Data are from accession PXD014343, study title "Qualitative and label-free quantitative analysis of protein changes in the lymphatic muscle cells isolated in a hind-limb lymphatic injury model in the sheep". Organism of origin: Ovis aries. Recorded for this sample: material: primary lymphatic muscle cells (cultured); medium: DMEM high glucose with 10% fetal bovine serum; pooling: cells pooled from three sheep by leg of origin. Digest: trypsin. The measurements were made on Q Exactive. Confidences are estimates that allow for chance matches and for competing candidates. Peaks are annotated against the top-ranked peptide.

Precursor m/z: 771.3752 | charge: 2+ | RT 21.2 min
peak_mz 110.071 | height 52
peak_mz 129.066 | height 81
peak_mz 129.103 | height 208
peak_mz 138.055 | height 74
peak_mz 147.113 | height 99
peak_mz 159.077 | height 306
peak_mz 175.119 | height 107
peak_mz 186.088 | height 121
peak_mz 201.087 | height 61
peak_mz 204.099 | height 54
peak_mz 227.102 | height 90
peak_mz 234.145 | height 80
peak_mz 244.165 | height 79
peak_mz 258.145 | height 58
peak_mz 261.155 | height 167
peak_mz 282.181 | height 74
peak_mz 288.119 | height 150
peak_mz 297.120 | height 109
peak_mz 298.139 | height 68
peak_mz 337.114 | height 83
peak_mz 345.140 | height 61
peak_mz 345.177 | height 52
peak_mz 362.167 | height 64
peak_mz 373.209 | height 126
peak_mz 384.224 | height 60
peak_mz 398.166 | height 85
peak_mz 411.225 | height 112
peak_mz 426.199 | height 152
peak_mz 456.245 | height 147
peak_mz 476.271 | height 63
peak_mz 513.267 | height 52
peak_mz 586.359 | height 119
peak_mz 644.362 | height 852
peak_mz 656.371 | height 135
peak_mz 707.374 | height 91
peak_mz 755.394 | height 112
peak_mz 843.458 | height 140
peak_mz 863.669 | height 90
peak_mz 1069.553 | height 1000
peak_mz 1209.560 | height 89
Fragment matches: 129.10 = y1-18 | 147.11 = y1 | 159.08 = b2 | 186.09 = GQ internal | 201.09 = AE internal | 227.10 = PE internal | 234.15 = y2 | 282.18 = PAL internal | 288.12 = b3 | 298.14 = PEA internal | 345.14 = b4 | 345.18 = y3-18 | 411.23 = PALE internal | 426.20 = QPEA internal | 476.27 = y4 | 644.36 = y6 | 755.39 = y7-17 | 843.46 = y8 | 1069.55 = y10
First choice: SAEGQPEAQPALESK
Confidence: 0.99
PTMs: none
Formula: C64H104N18O26
Calculated monoisotopic mass: 1540.7369 Da
Matched intensity: 66%
Bond coverage: 9 of 14
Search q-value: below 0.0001